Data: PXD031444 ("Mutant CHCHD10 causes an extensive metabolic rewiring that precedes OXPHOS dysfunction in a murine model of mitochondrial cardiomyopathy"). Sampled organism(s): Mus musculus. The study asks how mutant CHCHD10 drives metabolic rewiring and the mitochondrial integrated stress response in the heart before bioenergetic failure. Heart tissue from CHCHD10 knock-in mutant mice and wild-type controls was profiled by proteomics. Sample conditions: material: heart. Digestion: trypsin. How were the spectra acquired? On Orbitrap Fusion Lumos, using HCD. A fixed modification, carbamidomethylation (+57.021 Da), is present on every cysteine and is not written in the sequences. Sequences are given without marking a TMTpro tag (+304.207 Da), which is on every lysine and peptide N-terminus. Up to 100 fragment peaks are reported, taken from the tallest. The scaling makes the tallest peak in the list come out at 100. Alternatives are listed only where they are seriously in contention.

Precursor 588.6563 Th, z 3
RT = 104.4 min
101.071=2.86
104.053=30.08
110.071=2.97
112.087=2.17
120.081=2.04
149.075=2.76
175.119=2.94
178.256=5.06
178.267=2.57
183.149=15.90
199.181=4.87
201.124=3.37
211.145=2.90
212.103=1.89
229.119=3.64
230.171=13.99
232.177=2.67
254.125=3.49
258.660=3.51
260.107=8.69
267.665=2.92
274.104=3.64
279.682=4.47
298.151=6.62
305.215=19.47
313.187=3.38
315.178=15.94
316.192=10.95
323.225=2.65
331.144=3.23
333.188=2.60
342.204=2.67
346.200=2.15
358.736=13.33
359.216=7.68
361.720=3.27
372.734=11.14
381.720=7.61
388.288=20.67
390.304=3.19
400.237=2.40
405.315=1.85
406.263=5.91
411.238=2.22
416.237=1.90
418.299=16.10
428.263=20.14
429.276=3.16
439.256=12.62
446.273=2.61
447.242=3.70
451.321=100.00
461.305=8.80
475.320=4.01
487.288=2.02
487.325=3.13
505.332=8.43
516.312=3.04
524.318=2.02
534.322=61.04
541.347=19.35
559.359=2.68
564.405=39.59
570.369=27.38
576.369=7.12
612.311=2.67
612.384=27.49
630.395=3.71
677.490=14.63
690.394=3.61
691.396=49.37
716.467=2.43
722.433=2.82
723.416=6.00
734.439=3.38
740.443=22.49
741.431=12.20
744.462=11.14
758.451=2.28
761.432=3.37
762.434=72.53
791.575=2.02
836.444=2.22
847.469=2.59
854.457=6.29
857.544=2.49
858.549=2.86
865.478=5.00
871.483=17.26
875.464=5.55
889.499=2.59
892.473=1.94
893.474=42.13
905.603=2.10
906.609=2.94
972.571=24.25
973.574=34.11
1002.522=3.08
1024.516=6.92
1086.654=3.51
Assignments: no ion series assigned
Assignment: no reliable match
Neutral mass: 1762.947 Da